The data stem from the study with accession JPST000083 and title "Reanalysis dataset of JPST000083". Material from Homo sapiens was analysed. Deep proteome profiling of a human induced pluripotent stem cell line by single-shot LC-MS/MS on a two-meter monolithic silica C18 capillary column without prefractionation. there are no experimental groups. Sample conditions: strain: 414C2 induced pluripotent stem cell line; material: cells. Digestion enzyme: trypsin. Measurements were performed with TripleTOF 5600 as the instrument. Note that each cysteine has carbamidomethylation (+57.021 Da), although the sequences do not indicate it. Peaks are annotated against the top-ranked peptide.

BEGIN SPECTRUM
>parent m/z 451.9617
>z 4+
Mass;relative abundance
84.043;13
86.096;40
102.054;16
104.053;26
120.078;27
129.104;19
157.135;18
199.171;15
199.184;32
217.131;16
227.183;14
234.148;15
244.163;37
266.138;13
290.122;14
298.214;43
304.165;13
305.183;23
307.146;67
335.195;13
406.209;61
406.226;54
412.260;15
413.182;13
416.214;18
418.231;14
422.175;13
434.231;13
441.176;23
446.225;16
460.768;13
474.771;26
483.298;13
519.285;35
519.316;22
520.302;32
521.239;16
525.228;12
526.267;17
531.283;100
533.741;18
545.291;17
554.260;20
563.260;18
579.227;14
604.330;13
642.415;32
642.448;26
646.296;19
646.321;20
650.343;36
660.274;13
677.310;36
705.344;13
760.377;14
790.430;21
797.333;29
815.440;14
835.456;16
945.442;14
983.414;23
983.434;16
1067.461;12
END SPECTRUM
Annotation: y2 +CK 307.15, y3 +V 406.21, y5 +ML 650.34, b4 441.18, b5 +I 554.26, b9 983.41, y1-H2O 129.10, y2-NH3 290.12, a4 413.18, a5 526.27, immonium L/I 86.10, immonium E 102.05, immonium M 104.05
Match: SSEHINEGETAMLVCK (probable)
Elemental formula: C73H121N21O28S2 | Theoretical neutral mass: 1803.8131 Da | Precursor mass error: +2.5 ppm | Protein: Basigin (BSG, P35613) | Position in protein: 228-243 | Organism: Homo sapiens | Measured neutral mass: 1803.818 Da